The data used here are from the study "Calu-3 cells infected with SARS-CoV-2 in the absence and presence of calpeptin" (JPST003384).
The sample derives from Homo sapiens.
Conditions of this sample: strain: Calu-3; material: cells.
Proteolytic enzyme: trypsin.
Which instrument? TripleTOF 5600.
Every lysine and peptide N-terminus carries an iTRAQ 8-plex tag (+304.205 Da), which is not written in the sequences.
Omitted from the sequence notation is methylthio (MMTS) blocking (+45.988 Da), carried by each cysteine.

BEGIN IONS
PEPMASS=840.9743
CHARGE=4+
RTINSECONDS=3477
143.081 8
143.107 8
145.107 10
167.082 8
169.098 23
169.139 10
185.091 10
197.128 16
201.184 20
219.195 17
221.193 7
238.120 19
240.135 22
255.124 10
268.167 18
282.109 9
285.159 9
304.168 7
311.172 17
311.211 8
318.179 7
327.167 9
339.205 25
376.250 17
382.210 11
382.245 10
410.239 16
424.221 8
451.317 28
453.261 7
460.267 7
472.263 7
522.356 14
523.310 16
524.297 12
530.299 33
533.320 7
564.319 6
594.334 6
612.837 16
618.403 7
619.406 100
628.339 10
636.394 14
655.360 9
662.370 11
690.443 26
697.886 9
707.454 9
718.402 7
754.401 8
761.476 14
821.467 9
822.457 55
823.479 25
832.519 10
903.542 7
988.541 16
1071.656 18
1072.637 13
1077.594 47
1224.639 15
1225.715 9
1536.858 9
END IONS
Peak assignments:
143.081 → internal-AA
167.082 → internal-PS-H2O
169.098 → internal-AP
185.091 → internal-PS
197.128 → internal-PV
240.135 → internal-AAP
268.167 → internal-APV
311.172 → internal-AAAP
318.179 → internal-AFV
339.205 → internal-AAPV
376.250 → b1
382.210 → internal-PAAAA
410.239 → internal-PVAAA
451.317 → y1
522.356 → y2
523.310 → b2
618.403 → b3-H2O
619.406 → y3
636.394 → b3
690.443 → y4
761.476 → y5
822.457 → b5
832.519 → y6
903.542 → y7
988.541 → b7-H2O
1071.656 → y9
1077.594 → b8
1224.639 → b9
1536.858 → b13
Top hit: AFLADPSAFVAAAPVAAATTAAPAAAAAPAK
Conf.: very strong
Could also be: -
Theoretical neutral mass: 3359.8703 Da | Precursor mass error: -0.7 ppm | Matched intensity: 61% | From protein: Large ribosomal subunit protein uL10 (RPLP0, P05388) | Residues: 267-297 | Measured neutral mass: 3359.868 Da